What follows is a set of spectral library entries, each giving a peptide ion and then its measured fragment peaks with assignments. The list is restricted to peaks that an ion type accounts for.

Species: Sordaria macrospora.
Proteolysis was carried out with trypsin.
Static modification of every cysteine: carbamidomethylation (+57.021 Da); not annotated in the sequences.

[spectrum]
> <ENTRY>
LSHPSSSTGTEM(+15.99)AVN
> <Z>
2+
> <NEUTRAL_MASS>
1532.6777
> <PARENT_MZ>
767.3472
110.069|31 imm H;
133.061|68 y(1);
143.118|9 internal AV-28;
171.112|8 internal AV;
191.085|8 internal M(+15.99)A-28;
215.103|9 y(2)-17;
219.079|22 internal M(+15.99)A;
225.099|5 internal SH;
232.129|24 y(2);
259.077|7 internal EM(+15.99)-18;
277.085|20 internal EM(+15.99);
318.148|9 internal M(+15.99)AV;
320.171|21 b(3)-18;
338.182|49 b(3);
522.270|8 b(5);
533.739|37 b(11)-18^2;
542.745|9 b(11)^2;
607.260|100 b(12)-18^2;
616.265|49 b(12)^2;
642.777|14 b(13)-18^2;
651.782|30 b(13)^2;
678.320|8 b(7)-18;
779.363|13 b(8)-18;
854.393|27 b(9);
937.432|37 b(10)-18;
955.453|39 b(10);
1066.473|21 b(11)-18;
1084.494|63 b(11);
1167.519|16 b(12)-64;
1231.511|39 b(12);
1302.552|61 b(13)
Conf.: 99%

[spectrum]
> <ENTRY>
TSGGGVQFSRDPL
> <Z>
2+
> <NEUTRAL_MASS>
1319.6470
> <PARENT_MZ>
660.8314
145.061|2 internal SG;
161.092|19 a(2);
171.076|8 b(2)-18;
189.087|18 b(2);
214.118|3 internal GGV;
228.098|15 b(3)-18;
229.154|36 y(2);
259.104|6 internal SGGG;
271.140|7 internal GGGV;
303.129|2 b(4);
342.139|12 b(5)-18;
344.181|5 y(3);
360.152|6 b(5);
422.718|4 y(7)-18^2;
431.227|11 a(6);
441.209|14 b(6)-18;
459.219|9 b(6);
500.281|9 y(4);
569.270|3 b(7)-18;
587.314|46 y(5);
734.384|71 y(6);
844.434|13 y(7)-18;
845.414|23 y(7)-17;
862.441|100 y(7);
961.505|18 y(8);
977.478|6 b(10);
1018.525|22 y(9);
1075.546|21 y(10);
1092.504|26 b(11);
1132.567|41 y(11)
Conf.: 99%

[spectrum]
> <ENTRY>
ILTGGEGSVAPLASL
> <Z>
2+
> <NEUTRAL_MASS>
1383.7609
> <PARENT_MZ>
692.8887
132.102|33 y(1);
159.076|31 internal TG;
169.097|5 internal AP;
183.149|37 internal PL-28;
187.108|3 internal SV;
199.180|38 a(2);
201.124|13 y(2)-18;
211.144|45 internal PL;
219.134|100 y(2);
227.175|27 b(2);
272.160|15 y(3)-18;
282.181|53 internal APL;
290.171|13 y(3);
328.221|6 b(3);
353.219|3 internal APLA;
369.213|17 internal PLAS;
385.241|4 b(4);
482.296|20 y(5)-18;
500.307|44 y(5);
553.330|4 y(6)-18;
571.344|10 y(6);
697.349|14 b(8)-18;
796.414|27 b(9)-18;
814.423|14 b(9);
867.452|59 b(10)-18;
885.467|65 b(10);
1095.601|7 b(12)
Conf.: 99%